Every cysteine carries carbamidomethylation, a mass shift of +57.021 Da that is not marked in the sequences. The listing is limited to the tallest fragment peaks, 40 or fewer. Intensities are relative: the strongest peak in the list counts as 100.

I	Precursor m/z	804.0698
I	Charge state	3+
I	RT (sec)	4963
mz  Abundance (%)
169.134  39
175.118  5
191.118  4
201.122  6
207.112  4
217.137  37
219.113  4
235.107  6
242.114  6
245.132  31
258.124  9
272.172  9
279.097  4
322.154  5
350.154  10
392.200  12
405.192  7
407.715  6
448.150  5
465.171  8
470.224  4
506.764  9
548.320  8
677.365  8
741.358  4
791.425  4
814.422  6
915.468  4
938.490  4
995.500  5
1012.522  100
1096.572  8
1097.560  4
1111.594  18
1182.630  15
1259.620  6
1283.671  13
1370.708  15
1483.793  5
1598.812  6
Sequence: LMFAWYDLSTAVPTHEYLPR
Assignment confidence: near certain
Not ruled out: none found
Elemental formula: C114H164N26O30S
Error: +2.0 ppm
Explained intensity: 78%
Backbone bonds with an ion: 15 of 19
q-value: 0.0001
Observed mass: 2409.188 Da
Order not shown by the fragments: L1-M2, A4-Y6, Y17-L18
Labelled peaks: y8 at 1012.522, a2 at 217.137, b2 at 245.132, y9 at 1111.594, y12 at 1370.708, y10 at 1182.630, y11 at 1283.671, b3 at 392.200, internal MFA at 350.154, y2 at 272.172, internal AW at 258.124, y8++ at 506.764, y4 at 548.320, y5 at 677.365, internal FAW at 405.192, y14 at 1598.812, y6 at 814.422, y6++ at 407.715, internal LS at 201.122, y8-NH3 at 995.500, y1 at 175.118, y13 at 1483.793, internal FA-CO at 191.118, internal YD at 279.097, internal FA at 219.113, internal PTHEYL at 741.358, y7 at 915.468

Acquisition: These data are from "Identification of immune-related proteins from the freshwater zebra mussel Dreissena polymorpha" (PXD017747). organism=Dreissena polymorpha. The digesting enzyme was trypsin. These spectra were measured on Q Exactive HF.